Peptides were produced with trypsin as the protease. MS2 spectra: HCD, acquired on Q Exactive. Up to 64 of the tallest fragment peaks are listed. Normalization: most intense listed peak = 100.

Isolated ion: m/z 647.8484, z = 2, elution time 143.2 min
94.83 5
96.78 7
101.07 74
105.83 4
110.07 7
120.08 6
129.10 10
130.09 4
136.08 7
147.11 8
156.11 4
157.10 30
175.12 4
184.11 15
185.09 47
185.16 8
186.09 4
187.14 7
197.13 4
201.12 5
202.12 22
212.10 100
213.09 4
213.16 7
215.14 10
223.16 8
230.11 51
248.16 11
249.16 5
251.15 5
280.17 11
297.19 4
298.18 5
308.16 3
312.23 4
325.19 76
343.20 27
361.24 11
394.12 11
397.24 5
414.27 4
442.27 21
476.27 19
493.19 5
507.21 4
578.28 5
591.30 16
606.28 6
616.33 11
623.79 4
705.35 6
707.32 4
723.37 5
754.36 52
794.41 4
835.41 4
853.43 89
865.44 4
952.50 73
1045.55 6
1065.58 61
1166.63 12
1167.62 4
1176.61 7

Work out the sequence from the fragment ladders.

The precursor ion (m/z 647.8484, charge 2+) has a neutral mass of 1293.682 Da.

y series, read from the C-terminus, beginning at water plus a proton (19.018):
y1 147.11: +128.09 = K
y2 248.16: +101.05 = T
y3 361.24: +113.08 = L/I
y4 476.27: +115.03 = D
y5 591.30: +115.03 = D
y6 754.36: +163.06 = Y
y7 853.43: +99.07 = V
y8 952.50: +99.07 = V
y9 1065.58: +113.08 = L/I
y10 1166.63: +101.05 = T
Remaining mass between the last y ion and MH+: 128.06 = A with the terminal +57.02

Series: b; read from: N-terminus; start: a proton (1.007):
b2 230.11: +229.10 = maybe Q + T; order not shown
b3 343.20: +113.09 = L/I
b4 442.27: +99.07 = V

Sequence matched: (+57.02)-ATLVVYDDLTK (theoretical mass 1293.682 Da). Note that the steps do not separate L from I.

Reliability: 85%
Ions assigned: 101.07 (a1), 129.10 (y1-H2O), 130.09 (y1-NH3), 136.08 (imm(Y)), 147.11 (y1), 185.16 (LV-CO internal), 187.14 (TL-CO internal), 197.13 (TL-H2O internal), 202.12 (a2), 212.10 (b2-H2O), 213.16 (LV internal), 215.14 (TL internal), 230.11 (b2), 248.16 (y2), 312.23 (LVV internal), 325.19 (b3-H2O), 343.20 (b3), 361.24 (y3), 394.12 (YDD internal), 414.27 (a4), 442.27 (b4), 476.27 (y4), 493.19 (VYDD internal), 507.21 (YDDL internal), 591.30 (y5), 754.36 (y6), 835.41 (y7-H2O), 853.43 (y7), 952.50 (y8), 1065.58 (y9), 1166.63 (y10)